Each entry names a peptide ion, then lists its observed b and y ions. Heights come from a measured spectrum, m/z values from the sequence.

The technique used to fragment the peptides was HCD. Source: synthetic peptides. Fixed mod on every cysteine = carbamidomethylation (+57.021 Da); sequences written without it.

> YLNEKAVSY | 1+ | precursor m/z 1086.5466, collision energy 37
> [277.155,999] (b2)
> [391.198,975] (b3)
> [520.240,283] (b4)
> [719.372,930] (b6)
> [818.441,190] (b7)

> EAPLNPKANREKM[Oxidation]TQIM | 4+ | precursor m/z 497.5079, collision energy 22
> [150.058,52] (y1)
> [201.087,26] (b2)
> [263.142,13] (y2)
> [488.255,80] (y12+++)
> [526.269,86] (y13+++)
> [563.964,123] (y14+++)
> [596.315,999] (y15+++)
> [619.305,6] (y10++)
> [619.994,17] (y16+++)
> [731.879,14] (y12++)
> [788.900,5] (y13++)
> [845.442,2] (y14++)

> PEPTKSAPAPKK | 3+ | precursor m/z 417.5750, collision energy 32
> [147.113,417] (y1)
> [227.103,856] (b2)
> [270.679,427] (y5++)
> [275.208,309] (y2)
> [372.261,937] (y3)
> [443.298,279] (y4)
> [464.285,233] (y9++)
> [512.811,440] (y10++)
> [540.350,999] (y5)
> [698.420,484] (y7)
> [826.515,418] (y8)

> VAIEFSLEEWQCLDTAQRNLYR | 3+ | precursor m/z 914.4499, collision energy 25
> [171.113,135] (b2)
> [175.119,32] (y1)
> [284.197,113] (b3)
> [413.239,99] (b4)
> [511.281,24] (y8++)
> [560.308,24] (b5)
> [647.340,44] (b6)
> [705.351,86] (y11++)
> [769.381,92] (y12++)
> [862.420,308] (y13++)
> [926.942,326] (y14++)
> [991.463,669] (y15++)
> [1021.554,40] (y8)
> [1048.005,375] (y16++)
> [1091.521,935] (y17++)
> [1165.055,999] (y18++)
> [1229.576,653] (y19++)
> [1286.118,175] (y20++)
> [1321.637,44] (y21++)

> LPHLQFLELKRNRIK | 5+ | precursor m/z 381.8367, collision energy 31
> [147.113,77] (y1)
> [211.144,10] (b2)
> [260.197,15] (y2)
> [309.879,31] (y7+++)
> [343.725,47] (y5++)
> [348.203,118] (b3)
> [390.587,33] (y9+++)
> [407.772,70] (y6++)
> [439.610,14] (y10+++)
> [464.314,284] (y7++)
> [528.835,999] (y8++)
> [530.341,51] (y4)
> [565.677,59] (y13+++)
> [585.378,514] (y9++)
> [589.346,11] (b5)
> [658.912,298] (y10++)
> [722.941,53] (y11++)
> [736.414,14] (b6)
> [779.483,31] (y12++)